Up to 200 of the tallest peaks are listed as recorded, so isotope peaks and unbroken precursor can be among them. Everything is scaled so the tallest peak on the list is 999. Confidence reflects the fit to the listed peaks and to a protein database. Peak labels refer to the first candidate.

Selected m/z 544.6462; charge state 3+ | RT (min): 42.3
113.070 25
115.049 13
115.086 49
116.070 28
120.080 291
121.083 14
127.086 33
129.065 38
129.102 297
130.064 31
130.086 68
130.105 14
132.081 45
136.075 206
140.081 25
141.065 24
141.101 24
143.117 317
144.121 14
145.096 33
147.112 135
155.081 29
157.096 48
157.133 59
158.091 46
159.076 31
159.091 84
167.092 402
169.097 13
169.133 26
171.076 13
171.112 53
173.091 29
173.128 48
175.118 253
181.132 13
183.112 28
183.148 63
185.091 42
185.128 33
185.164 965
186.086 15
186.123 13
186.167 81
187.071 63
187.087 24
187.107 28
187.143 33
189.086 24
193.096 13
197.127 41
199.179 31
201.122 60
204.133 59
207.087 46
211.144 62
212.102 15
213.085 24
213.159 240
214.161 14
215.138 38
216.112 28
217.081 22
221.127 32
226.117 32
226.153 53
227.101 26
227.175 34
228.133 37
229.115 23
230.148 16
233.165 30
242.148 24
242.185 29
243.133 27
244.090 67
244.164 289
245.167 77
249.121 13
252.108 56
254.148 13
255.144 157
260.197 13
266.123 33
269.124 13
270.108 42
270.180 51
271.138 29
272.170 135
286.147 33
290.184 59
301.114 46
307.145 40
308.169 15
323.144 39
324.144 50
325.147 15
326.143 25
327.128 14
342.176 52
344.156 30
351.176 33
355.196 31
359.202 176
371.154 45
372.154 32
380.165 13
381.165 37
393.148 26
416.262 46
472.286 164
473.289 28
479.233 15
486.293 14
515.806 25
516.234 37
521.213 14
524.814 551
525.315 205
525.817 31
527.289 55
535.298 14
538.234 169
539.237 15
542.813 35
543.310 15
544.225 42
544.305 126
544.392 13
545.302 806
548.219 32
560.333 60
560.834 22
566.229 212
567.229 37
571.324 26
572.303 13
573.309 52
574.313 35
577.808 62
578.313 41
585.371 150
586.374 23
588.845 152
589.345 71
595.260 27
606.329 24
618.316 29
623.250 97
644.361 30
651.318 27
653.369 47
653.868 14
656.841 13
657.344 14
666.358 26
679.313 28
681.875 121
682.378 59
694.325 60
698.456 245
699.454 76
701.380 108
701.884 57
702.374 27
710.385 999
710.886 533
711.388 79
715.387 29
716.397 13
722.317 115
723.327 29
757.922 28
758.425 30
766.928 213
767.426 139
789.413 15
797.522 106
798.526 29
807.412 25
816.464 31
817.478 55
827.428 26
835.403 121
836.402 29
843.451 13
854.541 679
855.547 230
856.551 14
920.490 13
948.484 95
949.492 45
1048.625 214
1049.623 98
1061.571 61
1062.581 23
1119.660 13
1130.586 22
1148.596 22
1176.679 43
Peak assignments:
175.118	y1 +R
272.170	y2 +P
359.202	y3 +S
472.286	y4 +L
585.371	y5 +I
698.456	y6 +L
797.522	y7 +V
854.541	y8 +G
1048.625	y9 +H[+57.0215]
524.814	y9++
1119.660	y10 +A
560.333	y10++
1176.679	y11 +G
588.845	y11++
653.369	y12++ +E
681.875	y13++ +G
710.385	y14++ +G
766.928	y15++ +L
213.159	b2 +VL
270.180	b3 +G
835.403	b9
158.091	y1-NH3
255.144	y2-NH3
342.176	y3-NH3
228.133	y4-NH3++
515.806	y9-H2O++
644.361	y12-H2O++
701.380	y14-H2O++
757.922	y15-H2O++
185.164	a2
242.185	a3
807.412	a9
816.464	p++
115.049	internal-GG
129.065	internal-GA
129.102	internal-GV-CO
143.117	internal-LG-CO
157.096	internal-GV
159.076	internal-GE-CO
171.112	internal-LG
173.128	internal-LS-CO
183.112	internal-LS-H2O
185.091	internal-SP
187.071	internal-GE
199.179	internal-LI-CO
201.122	internal-LS
227.175	internal-LI
244.090	internal-GGE
252.108	internal-H[+57.0215]G
266.123	internal-AH[+57.0215]
301.114	internal-GGEG
323.144	internal-GAH[+57.0215]
351.176	internal-H[+57.0215]GV
380.165	internal-GAH[+57.0215]G
130.105	internal-GV-CO iso1
144.121	internal-LG-CO iso1
186.167	a2 iso1
214.161	b2 iso1
473.289	y4 iso1
525.315	y9++ iso1
525.817	y9++ iso2
560.834	y10++ iso1
586.374	y5 iso1
589.345	y11++ iso1
653.868	y12++ iso1
682.378	y13++ iso1
699.454	y6 iso1
701.884	y14-H2O++ iso1
710.886	y14++ iso1
711.388	y14++ iso2
758.425	y15-H2O++ iso1
767.426	y15++ iso1
798.526	y7 iso1
836.402	b9 iso1
855.547	y8 iso1
856.551	y8 iso2
1049.623	y9 iso1
First choice: VLGGEGAH[+57.0215]GVLILSPR
Match confidence: 0.90
Theoretical neutral mass: 1630.9155 Da
Precursor mass error: +0.8 ppm
Backbone bonds with an ion: 15 of 15
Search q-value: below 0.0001
Species: Phaeodactylum tricornutum
Neutral mass: 1630.917 Da

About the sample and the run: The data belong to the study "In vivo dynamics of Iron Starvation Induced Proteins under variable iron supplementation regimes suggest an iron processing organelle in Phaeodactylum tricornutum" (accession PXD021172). In terms of species, the sample is from Phaeodactylum tricornutum. The sample: material: cells. The peptides come from proteins digested with trypsin. Mass spectrometer used: Q Exactive Plus.